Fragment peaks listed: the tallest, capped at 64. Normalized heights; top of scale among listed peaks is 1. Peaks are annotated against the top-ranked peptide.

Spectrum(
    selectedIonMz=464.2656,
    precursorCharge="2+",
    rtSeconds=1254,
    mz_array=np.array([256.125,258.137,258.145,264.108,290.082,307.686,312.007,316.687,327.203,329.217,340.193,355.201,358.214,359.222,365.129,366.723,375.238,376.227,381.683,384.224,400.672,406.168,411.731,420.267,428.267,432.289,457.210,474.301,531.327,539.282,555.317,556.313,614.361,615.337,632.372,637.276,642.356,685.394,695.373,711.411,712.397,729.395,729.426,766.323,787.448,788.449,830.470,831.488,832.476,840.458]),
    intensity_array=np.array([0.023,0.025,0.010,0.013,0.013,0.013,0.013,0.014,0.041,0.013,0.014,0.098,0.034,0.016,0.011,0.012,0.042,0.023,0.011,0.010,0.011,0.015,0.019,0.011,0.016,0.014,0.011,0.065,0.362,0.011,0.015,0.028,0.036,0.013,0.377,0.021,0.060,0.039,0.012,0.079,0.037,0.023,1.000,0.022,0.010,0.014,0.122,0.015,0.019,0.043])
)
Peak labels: 258.145 [int(TGV)], 307.686 [y6-H2O(2+)], 316.687 [y6(2+)], 358.214 [y3-NH3], 375.238 [y3], 474.301 [y4], 531.327 [y5], 555.317 [int(PTGVVT)], 614.361 [y6-H2O], 615.337 [y6-NH3], 632.372 [y6], 711.411 [y7-H2O], 712.397 [y7-NH3], 729.426 [y7], 830.470 [y8]
Top candidate: PTPTGVVTR (99%)
Modified residues: none
Formula: C40H70N12O13
Calculated mass: 926.5185 Da
Precursor mass error: -2.0 ppm
Explained intensity: 75%
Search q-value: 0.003
Observed mass: 926.517 Da
Residues the ladder does not order: V7-R9

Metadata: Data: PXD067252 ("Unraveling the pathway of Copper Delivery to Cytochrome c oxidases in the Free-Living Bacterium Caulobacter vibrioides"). The sample was sourced from Caulobacter vibrioides NA1000. Conditions of this sample: strain: NA1000; material: whole cells. The protease used was trypsin. The peptides were measured on timsTOF Pro.